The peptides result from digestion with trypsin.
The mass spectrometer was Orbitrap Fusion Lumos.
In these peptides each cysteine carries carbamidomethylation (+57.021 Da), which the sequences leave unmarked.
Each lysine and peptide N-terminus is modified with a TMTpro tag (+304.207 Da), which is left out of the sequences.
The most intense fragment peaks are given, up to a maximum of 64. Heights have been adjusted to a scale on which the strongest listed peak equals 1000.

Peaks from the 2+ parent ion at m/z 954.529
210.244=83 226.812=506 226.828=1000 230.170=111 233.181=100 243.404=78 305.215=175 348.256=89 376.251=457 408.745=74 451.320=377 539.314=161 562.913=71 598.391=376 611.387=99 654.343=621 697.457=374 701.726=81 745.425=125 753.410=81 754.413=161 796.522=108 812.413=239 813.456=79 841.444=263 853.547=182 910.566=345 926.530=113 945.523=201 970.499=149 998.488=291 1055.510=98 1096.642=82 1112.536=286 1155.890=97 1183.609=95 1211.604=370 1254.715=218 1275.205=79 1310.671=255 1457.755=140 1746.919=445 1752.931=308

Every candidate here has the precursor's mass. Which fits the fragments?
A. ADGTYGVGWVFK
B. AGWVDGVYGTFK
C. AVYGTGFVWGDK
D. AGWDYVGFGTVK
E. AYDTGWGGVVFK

Select E (AYDTGWGGVVFK).

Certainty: confident
Peak identities: 451.320 -> y1; 598.391 -> y2; 697.457 -> y3; 796.522 -> y4; 853.547 -> y5; 910.566 -> y6; 1096.642 -> y7; 1254.715 -> y9; 376.251 -> b1; 539.314 -> b2; 654.343 -> b3; 812.413 -> b5; 998.488 -> b6; 1055.510 -> b7; 1112.536 -> b8; 1211.604 -> b9; 1310.671 -> b10; 348.256 -> a1; 970.499 -> a6; 1183.609 -> a9; 945.523 -> p-H2O(2+); 305.215 -> whole tag